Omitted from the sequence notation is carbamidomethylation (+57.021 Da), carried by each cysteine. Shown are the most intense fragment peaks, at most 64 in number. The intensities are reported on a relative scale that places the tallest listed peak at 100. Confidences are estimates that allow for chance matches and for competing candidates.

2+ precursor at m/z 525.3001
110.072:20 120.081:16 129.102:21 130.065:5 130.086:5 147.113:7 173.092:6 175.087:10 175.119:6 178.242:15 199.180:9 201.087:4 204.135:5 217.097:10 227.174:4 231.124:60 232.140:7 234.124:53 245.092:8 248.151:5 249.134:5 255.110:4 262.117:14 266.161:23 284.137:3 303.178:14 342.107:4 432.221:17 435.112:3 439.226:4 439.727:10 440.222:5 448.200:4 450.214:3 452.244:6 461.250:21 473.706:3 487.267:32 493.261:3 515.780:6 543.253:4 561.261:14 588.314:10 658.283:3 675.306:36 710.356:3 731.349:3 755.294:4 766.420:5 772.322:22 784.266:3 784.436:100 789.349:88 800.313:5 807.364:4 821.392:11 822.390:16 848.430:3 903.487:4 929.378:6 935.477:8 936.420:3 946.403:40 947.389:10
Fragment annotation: 147.113 -> y1 +K, 204.135 -> y2 +G, 487.267 -> y4 +PW, 588.314 -> y5 +T, 784.436 -> y7 +PV, 461.250 -> y8 2+ +H, 266.161 -> b2 +KH, 903.487 -> b8, 452.244 -> b8 2+, 129.102 -> y1-H2O, 130.086 -> y1-NH3, 766.420 -> y7-H2O, 248.151 -> b2-H2O, 249.134 -> b2-NH3, 110.072 -> immonium H
Possible identities: {"KHPVTPWGK": "99%"}
Chemical formula: C50H76N14O11
Calculated mass: 1048.5818 Da
Precursor mass error: +3.7 ppm
Bond coverage: 6 of 8
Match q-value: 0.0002
Protein match: Large ribosomal subunit protein uL2 (rplB, Q2RFQ0)
Position in protein: 244-252
Precursor neutral mass: 1048.586 Da
Order not fixed by the main ion series: P3-V4, P6-W7

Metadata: Sample origin: Moorella thermoacetica ATCC 39073. Sample conditions: strain: ATCC 39073. Protease: trypsin. Note that the data were acquired on Orbitrap Fusion Lumos with HCD fragmentation.